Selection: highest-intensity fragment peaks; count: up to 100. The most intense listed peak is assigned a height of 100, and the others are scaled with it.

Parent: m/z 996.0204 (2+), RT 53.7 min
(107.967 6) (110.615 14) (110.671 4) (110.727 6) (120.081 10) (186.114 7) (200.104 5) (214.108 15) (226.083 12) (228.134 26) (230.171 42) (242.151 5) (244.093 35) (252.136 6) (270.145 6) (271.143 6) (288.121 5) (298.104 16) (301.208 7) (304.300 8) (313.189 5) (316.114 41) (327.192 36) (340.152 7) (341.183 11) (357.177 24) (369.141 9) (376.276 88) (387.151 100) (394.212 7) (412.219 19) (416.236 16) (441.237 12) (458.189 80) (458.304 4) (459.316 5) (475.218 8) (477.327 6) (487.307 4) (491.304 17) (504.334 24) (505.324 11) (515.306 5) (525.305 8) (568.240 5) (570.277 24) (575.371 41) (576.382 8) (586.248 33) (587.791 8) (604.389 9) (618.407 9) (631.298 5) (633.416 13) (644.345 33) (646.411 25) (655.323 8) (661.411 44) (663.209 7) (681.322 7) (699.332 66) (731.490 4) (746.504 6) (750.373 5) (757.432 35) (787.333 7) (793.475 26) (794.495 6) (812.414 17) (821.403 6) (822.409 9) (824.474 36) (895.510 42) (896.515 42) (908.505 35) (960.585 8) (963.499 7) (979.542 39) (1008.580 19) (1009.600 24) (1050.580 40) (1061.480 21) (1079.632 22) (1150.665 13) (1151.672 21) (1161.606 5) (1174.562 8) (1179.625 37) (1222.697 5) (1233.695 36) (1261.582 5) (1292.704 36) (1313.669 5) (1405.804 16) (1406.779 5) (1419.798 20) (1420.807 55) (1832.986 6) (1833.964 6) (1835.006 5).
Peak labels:
| m/z | ion |
|---|---|
| 376.276 | y1 +K(tmt) |
| 504.334 | y2 +Q |
| 575.371 | y3 +A |
| 646.411 | y4 +A |
| 793.475 | y5 +F |
| 908.505 | y6 +D |
| 979.542 | y7 +A |
| 1050.580 | y8 +A |
| 1179.625 | y9 +E |
| 1292.704 | y10 +L |
| 316.114 | b3 +(ac)-GSE |
| 387.151 | b4 +A |
| 458.189 | b5 +A |
| 586.248 | b6 +Q |
| 699.332 | b7 +L |
| 812.414 | b8 +L |
| 487.307 | y2-NH3 |
| 1161.606 | y9-H2O |
| 298.104 | b3-H2O |
| 369.141 | b4-H2O |
| 568.240 | b6-H2O |
| 681.322 | b7-H2O |
| 288.121 | a3 |
| 200.104 | internal AQ |
| 242.151 | internal QL |
| 313.189 | internal AQL |
| 120.081 | F immonium |
| 230.171 | whole tag |
Best match: (ac)-GSEAAQLLEAADFAAQK(tmt) (very strong)
Modifications: acetylation on the N-terminus and a TMT 6/10/11-plex tag on K17
Chemical formula: C84[13C]4H140N21[15N]O30
Monoisotopic mass: 1990.0210 Da
Share of listed intensity explained: 45%
Cleavages seen: 14 of 16
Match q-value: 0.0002
Precursor neutral mass: 1990.026 Da

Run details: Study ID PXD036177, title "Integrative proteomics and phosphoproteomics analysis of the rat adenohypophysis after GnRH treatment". Sample from Rattus norvegicus. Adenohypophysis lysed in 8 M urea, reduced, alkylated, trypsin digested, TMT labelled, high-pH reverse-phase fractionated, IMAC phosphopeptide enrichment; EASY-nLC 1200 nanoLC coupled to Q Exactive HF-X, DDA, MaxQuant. Recorded for this sample: material: adenohypophysis; multiplexed conditions: negative control and GnRH (gonadorelin) treated. The peptides come from proteins digested with trypsin. Fragmentation technique: HCD.